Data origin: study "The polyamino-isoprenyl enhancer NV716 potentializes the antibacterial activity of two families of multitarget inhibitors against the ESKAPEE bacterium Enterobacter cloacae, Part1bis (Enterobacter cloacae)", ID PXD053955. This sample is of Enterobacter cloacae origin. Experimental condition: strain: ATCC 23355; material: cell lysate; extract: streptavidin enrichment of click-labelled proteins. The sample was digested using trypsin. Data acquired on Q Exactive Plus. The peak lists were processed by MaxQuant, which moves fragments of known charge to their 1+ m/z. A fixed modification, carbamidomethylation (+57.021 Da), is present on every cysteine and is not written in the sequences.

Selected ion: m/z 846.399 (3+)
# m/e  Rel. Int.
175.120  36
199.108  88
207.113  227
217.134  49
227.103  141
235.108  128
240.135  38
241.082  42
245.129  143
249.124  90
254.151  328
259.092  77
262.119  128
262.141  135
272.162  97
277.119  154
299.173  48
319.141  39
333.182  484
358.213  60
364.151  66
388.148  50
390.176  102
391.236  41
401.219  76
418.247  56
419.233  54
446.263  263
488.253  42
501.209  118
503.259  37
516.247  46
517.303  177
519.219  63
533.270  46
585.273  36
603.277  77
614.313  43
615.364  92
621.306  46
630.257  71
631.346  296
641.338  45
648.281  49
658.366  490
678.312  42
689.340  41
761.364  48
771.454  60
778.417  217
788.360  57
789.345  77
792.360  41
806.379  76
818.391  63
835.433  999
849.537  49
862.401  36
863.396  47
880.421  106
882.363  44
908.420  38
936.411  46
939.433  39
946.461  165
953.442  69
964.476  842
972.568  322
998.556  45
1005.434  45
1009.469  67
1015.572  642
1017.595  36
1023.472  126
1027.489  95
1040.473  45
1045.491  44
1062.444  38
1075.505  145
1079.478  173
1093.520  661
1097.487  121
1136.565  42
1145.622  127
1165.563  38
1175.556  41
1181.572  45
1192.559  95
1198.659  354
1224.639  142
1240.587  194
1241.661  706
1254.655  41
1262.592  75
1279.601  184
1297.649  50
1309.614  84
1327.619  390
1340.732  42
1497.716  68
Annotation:
- y2 +DK, 262.141
- y3 +A, 333.182
- y4 +I, 446.263
- y5 +A, 517.303
- y6 +N, 631.346
- y7 +F, 778.417
- y8 +G, 835.433
- y9 +E, 964.476
- y10 +E, 1093.520
- y11 +F, 1240.587
- y12 +S, 1327.619
- y14 +GL, 1497.716
- b3 +GTL, 272.162
- b4 +F, 419.233
- b5 +N, 533.270
- b8 +SGE, 806.379
- b9 +F, 953.442
- b10 +S, 1040.473
- b11 +G, 1097.487
- y6-NH3, 614.313
- y9-H2O, 946.461
- y10-H2O, 1075.505
- y12-H2O, 1309.614
- b3-H2O, 254.151
- b4-H2O, 401.219
- b5-NH3, 516.247
- b6-NH3, 603.277
- b8-H2O, 788.360
- b8-NH3, 789.345
- b9-NH3, 936.411
- b11-H2O, 1079.478
- b12-H2O, 1192.559
- b13-H2O, 1279.601
- a4, 391.236
- internal FS-CO, 207.113
- internal FS, 235.108
- internal EE-H2O, 241.082
- internal EF-CO, 249.124
- internal EE, 259.092
- internal FN, 262.119
- internal EF, 277.119
- internal NAI, 299.173
- internal GFN, 319.141
- internal EFS, 364.151
- internal NSGE, 388.148
- internal GFNA, 390.176
Best candidate: GTLFNSGEFSGLSFEEGFNAIADK
Estimated confidence: 99%
Modifications: none | Elemental formula: C114H165N27O39 | Theoretical neutral mass: 2536.1758 Da | Explained intensity: 59% | Observed mass: 2536.175 Da | Residues the ladder does not order: G1-L3, S6-E8, D23-K24